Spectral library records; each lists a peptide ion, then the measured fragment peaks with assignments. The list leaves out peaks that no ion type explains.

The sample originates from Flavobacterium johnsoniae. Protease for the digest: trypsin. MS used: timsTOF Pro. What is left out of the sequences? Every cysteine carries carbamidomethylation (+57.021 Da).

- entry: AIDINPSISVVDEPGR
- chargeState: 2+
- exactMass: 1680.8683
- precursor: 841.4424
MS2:
(300.151 13) (b3)
(413.230 4) (b4)
(458.231 3) (y4)
(510.255 6) (b5-NH3)
(527.282 16) (b5)
(573.254 4) (y5)
(624.332 12) (b6)
(626.320 8) (y12-H2O++)
(626.819 9) (y12-NH3++)
(635.326 15) (y12++)
(672.325 5) (y6)
(807.434 8) (b8-NH3)
(832.447 6) (p-H2O++)
(858.430 21) (y8)
(1155.594 100) (y11)
(1269.656 9) (y12)
(1270.651 11) (y12 isotope)
$$$$
Conf.: 0.99

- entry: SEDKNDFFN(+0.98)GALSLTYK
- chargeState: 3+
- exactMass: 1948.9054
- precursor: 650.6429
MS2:
(377.147 11) (int(NDF))
(524.309 14) (y4)
(548.793 11) (y10-H2O++)
(549.728 8) (b9++)
(578.228 12) (b10++)
(611.339 76) (y5)
(661.785 10) (b12-NH3++)
(689.274 15) (b6)
(713.820 9) (b13++)
(724.427 53) (y6)
(819.331 9) (b7-NH3)
(836.340 100) (b7)
(852.479 13) (y8)
(967.510 37) (y9)
(983.415 23) (b8)
(1114.581 53) (y10)
(1716.839 19) (y15-NH3)
$$$$
Conf.: 0.99

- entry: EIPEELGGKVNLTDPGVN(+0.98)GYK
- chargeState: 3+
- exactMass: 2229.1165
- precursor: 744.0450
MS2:
(455.297 35) (int(KVNL))
(465.196 30) (y4-NH3)
(482.221 40) (y4)
(532.768 35) (y10++)
(703.362 58) (y13++)
(735.366 100) (y7)
(738.367 54) (p-NH3+++)
(760.391 55) (y15++)
(850.391 31) (y8)
(881.465 93) (y17++)
(951.446 28) (y9)
(952.449 68) (b19-NH3++)
(994.502 88) (y19++)
(1178.588 24) (y11)
$$$$
Conf.: 0.90

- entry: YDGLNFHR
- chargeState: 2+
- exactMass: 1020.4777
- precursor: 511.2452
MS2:
(251.104 5) (a2)
(312.181 5) (y2)
(336.116 20) (b3)
(372.198 7) (y6++)
(400.182 5) (int(DGLN))
(429.711 20) (y7++)
(459.246 35) (y3)
(502.739 8) (p-NH3++)
(546.222 6) (b5-NH3)
(556.263 14) (y4-NH3)
(573.287 68) (y4)
(686.373 23) (y5)
(743.397 100) (y6)
(841.386 5) (y7-NH3)
(858.423 55) (y7)
$$$$
Conf.: 0.99